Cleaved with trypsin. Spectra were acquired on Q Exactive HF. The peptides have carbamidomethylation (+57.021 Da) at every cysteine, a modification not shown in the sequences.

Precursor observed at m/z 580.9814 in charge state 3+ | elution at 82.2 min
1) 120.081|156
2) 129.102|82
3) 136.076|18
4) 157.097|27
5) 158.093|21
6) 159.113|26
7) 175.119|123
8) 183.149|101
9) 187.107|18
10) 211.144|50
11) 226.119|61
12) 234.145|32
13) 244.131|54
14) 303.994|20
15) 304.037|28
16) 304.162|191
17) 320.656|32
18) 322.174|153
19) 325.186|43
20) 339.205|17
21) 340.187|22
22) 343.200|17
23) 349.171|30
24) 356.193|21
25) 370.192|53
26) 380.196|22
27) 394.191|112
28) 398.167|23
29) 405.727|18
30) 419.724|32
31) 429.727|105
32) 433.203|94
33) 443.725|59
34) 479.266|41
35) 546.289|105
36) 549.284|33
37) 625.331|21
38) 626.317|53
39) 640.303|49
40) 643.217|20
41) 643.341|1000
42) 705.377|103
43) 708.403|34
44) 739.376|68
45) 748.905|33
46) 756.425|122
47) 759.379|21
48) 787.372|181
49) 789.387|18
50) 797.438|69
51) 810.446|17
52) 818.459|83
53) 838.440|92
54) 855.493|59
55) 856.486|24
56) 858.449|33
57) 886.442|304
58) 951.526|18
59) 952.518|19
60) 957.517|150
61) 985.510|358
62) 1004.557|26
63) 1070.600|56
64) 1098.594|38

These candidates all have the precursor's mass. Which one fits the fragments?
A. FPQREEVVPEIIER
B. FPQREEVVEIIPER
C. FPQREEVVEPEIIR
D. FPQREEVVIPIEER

Answer: D
Matched b and y ions by option: 11 for A, 11 for B, 10 for C and 16 for D.

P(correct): 99%
Ions assigned: 120.081 immonium F; 158.093 y(1)-NH3; 175.119 y(1); 183.149 internal IP-CO; 211.144 internal IP; 226.119 internal PQ; 304.162 y(2); 322.174 y(5)^2; 340.187 internal PIE; 394.191 b(6)^2; 433.203 y(3); 443.725 b(7)^2; 546.289 y(4); 625.331 y(5)-H2O; 626.317 y(5)-NH3; 640.303 internal PQREE; 643.341 y(5); 739.376 internal PQREEV; 748.905 y(12)^2; 756.425 y(6); 759.379 a(6); 787.372 b(6); 797.438 y(13)^2; 855.493 y(7); 858.449 a(7); 886.442 b(7); 957.517 a(8); 985.510 b(8); 1070.600 a(9); 1098.594 b(9)